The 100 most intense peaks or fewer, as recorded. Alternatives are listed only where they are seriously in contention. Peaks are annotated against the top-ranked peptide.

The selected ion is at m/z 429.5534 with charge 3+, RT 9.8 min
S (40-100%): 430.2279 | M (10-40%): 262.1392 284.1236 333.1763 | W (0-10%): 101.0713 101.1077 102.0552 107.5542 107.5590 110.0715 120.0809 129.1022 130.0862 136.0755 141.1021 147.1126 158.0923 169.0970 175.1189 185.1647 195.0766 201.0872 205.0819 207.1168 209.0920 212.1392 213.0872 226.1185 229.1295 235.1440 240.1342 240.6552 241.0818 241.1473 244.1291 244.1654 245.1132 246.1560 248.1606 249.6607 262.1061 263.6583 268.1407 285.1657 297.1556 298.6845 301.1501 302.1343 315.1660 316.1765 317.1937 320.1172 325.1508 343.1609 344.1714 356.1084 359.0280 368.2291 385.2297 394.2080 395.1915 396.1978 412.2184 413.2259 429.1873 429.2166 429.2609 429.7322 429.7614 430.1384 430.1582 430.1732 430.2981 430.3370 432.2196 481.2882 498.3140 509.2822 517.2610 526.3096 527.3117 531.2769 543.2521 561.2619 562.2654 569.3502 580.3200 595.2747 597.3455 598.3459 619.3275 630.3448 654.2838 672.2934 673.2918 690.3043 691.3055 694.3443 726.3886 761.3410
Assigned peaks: 101.0713 -> a1; 102.0552 -> immonium E; 158.0923 -> y1-17; 175.1189 -> y1; 207.1168 -> b3^2+; 229.1295 -> y2-17; 246.1560 -> y2; 263.6583 -> b4^2+; 268.1407 -> b2-17; 285.1657 -> b2; 317.1937 -> y3; 385.2297 -> a3; 396.1978 -> b3-17; 432.2196 -> y4; 498.3140 -> a4; 509.2822 -> b4-17; 526.3096 -> b4; 527.3117 -> b4 M+1; 543.2521 -> y5-18; 561.2619 -> y5; 562.2654 -> y5 M+1; 569.3502 -> a5; 580.3200 -> b5-17; 597.3455 -> b5; 598.3459 -> b5 M+1; 672.2934 -> y6-18; 673.2918 -> y6-18 M+1; 690.3043 -> y6; 691.3055 -> y6 M+1; 726.3886 -> b6; 761.3410 -> y7
Suggested sequence: QRQLAEEDAAR
Chance of being right: 90%
Other contenders: none
PTMs: none; Explained intensity: 7%; Bond coverage: 9 of 10; Organism: Homo sapiens; Neutral mass: 1285.638 Da; Order not fixed by the main ion series: Q1-R2

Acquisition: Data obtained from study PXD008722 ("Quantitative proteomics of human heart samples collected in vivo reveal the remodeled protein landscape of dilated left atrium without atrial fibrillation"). organism=Homo sapiens. Sample conditions: material: right atrium biopsy; clinical group: mitral valve regurgitation; fraction: 5. Enzyme: trypsin. Note that the data were acquired on Q Exactive with HCD fragmentation.